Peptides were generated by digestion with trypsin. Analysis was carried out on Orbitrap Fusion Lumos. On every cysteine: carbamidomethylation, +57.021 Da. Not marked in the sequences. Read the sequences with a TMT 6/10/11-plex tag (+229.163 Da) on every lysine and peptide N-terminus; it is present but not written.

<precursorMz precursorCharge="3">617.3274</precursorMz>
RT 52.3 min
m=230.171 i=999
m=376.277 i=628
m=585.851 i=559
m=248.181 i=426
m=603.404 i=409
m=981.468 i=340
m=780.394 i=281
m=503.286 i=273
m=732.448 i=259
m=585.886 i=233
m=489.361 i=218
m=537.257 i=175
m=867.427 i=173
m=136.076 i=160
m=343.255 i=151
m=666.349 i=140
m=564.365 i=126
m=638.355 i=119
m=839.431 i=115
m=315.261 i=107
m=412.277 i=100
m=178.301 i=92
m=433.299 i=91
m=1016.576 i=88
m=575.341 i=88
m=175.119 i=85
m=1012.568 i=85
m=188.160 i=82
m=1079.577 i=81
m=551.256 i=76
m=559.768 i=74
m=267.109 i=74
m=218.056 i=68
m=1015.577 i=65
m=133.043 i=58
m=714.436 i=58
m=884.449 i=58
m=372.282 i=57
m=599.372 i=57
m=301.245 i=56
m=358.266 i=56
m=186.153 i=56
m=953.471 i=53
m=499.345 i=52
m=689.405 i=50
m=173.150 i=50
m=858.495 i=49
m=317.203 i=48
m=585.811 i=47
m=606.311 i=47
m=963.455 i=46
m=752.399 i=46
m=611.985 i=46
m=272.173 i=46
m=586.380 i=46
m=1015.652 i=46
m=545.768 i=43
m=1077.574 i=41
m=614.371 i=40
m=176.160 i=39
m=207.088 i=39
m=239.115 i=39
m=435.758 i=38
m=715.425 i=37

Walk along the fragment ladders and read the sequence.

The precursor ion (m/z 617.3274, charge 3+) has a neutral mass of 1848.960 Da.

Start at 19.018 (water plus a proton) and follow the y series from the C-terminus:
y1 376.277: +357.259 = K(+229.16)
y2 489.361: +113.084 = L/I
y3 603.404: +114.043 = N
y4 732.448: +129.044 = E
Mass difference, last y ion to MH+: 1117.52 = a gap of unknown composition

b fragments, read from the N-terminus, starting with one proton (1.007):
b1 343.255: +342.248 = L/I with the terminal +229.16
b2 503.286: +160.031 = C(+57.02)
b3 666.349: +163.063 = Y
b4 780.394: +114.045 = N
b5 867.427: +87.033 = S
b6 981.468: +114.041 = N

Between the cleavages of b 981.468 and y 732.448, by the precursor mass: 137.06 = H

So the match is LCYNSNHENLK, and its mass works out to 1848.956 Da. The steps do not tell L from I, so the letters chosen there are not shown by the ladders.

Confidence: firm
Peak assignments:
immonium C(cam) 133.043
immonium Y 136.076
tag ion 230.171
internal HE-CO 239.115
internal HE 267.109
a1 315.261
b1 343.255
y1-H2O 358.266
y1 376.277
y2 489.361
b2 503.286
b7-NH3^2+ 551.256
b7^2+ 559.768
y3-NH3 586.380
y3 603.404
a3 638.355
b3 666.349
y4-H2O 714.436
y4-NH3 715.425
y4 732.448
a4 752.399
b4 780.394
a5 839.431
b5 867.427
a6 953.471
b6-H2O 963.455
b6 981.468